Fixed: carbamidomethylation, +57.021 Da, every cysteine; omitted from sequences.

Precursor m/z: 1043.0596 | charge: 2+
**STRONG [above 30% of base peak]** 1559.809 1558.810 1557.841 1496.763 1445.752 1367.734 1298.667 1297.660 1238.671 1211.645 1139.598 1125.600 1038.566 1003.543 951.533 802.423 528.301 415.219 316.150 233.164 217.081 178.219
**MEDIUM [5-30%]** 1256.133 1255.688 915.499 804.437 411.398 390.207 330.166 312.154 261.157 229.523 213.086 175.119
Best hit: SEVVILFSAHSLPMSVVNR
Estimated probability: 99%
PTMs: none
Formula: C93H153N25O27S
Theoretical neutral mass: 2084.1088 Da
Matched intensity: 29%
Backbone bonds with an ion: 9 of 18
From protein: Ferrochelatase, mitochondrial (FECH, P22830)
Position in protein: 254-272
Species: Homo sapiens
Measured neutral mass: 2084.105 Da
Annotated peaks:
y1: 175.119
b2: 217.081
b3: 316.150
b4: 415.219
b5: 528.301
y7: 802.423
y8: 915.499
y10: 1139.598
y12: 1297.660
Likely also present: LFETVEELSSPLTAHVTGR (2+), giving b2 261.157, y9 951.533, y10 1038.566, y11 1125.600, y14 1496.763

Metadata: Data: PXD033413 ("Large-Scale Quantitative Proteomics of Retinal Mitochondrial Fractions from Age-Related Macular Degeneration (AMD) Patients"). Taxon: Homo sapiens. Recorded for this sample: material: retinal pigment epithelium, organelle-enriched fraction; clinical group: early AMD (Minnesota Grading System stage 2). Proteolytic enzyme: trypsin. The mass spectrometer was Orbitrap Fusion Lumos.